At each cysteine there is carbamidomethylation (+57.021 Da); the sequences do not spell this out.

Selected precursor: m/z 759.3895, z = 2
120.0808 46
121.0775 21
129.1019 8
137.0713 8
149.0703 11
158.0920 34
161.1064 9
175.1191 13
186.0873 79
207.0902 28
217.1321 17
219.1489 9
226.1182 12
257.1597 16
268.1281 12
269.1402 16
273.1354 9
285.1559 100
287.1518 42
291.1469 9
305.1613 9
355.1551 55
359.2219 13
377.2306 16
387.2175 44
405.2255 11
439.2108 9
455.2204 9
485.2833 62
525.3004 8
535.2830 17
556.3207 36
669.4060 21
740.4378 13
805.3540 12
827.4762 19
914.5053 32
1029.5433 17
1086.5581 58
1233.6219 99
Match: NAVFGDSSALAPGGVR (prob. 0.99)
Precursor error: +0.7 ppm
Share of listed intensity explained: 62%
Cleavages seen: 10 of 15
Protein: Serine hydroxymethyltransferase (LOC112292574, A9TQS1)
Protein's organism: Physcomitrium patens
Precursor neutral mass: 1516.764 Da
Residues the ladder does not order: N1-A2, G5-D6, P12-V15
Identified fragments:
- immonium F, 120.08
- a2, 158.09
- y1, 175.12
- b2, 186.09
- int APG, 226.12
- a3, 257.16
- b3-NH3, 268.13
- b3, 285.16
- y5, 485.28
- y6, 556.32
- y7, 669.41
- y8, 740.44
- y9, 827.48
- y10, 914.51
- y12, 1086.56
- y13, 1233.62

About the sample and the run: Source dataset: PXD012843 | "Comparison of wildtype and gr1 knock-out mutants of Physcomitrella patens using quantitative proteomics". This one is from Physcomitrium patens. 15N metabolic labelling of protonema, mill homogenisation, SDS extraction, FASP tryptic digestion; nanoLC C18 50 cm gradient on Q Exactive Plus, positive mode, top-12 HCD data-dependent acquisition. Sample details: material: protonema; treatment: low light; mixed genotypes: wild type background (plastid roGFP2 sensor line) and gr1 knockout. The digesting enzyme was trypsin. The peptide ions were fragmented by HCD.